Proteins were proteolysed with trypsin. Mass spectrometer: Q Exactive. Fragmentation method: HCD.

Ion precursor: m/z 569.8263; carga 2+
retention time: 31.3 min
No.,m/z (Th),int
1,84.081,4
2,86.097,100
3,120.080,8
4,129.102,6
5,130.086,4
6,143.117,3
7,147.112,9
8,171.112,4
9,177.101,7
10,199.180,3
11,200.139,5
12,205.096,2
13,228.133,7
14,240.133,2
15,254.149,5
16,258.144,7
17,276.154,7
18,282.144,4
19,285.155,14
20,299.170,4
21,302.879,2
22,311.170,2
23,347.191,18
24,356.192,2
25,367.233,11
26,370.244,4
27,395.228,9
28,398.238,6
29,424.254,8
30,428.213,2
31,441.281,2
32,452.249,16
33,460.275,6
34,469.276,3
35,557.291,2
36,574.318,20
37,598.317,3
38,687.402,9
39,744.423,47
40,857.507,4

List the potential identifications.
(-17.03)-QGLLGINIAEK, 0.99

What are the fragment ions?
84.081: immonium K-NH3, 86.097: immonium L/I, 129.102: y1-H2O+, 130.086: y1-NH3+, 143.117: int GL-CO, 147.112: y1+, 171.112: int GL, 200.139: int IN-CO, 228.133: int IN, 254.149: a3+, 258.144: y2-H2O+, 276.154: y2+, 282.144: b3+, 285.155: int GIN, 299.170: int NIA, 347.191: y3+, 367.233: a4+, 395.228: b4+, 398.238: int LGIN, 424.254: a5+, 428.213: int NIAE, 452.249: b5+, 460.275: y4+, 557.291: y5-NH3+, 574.318: y5+, 687.402: y6+, 744.423: y7+, 857.507: y8+

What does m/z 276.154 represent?
Ion: y2+. m/z: 276.154. Corresponds to the last 2 residues (EK), charge 1+.

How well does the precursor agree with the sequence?
Error in ppm: -1.2 (calculated m/z 569.8270).

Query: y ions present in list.
y1, y2, y3, y4, y5, y6, y7 and y8.

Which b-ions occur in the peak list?
b3, b4 and b5.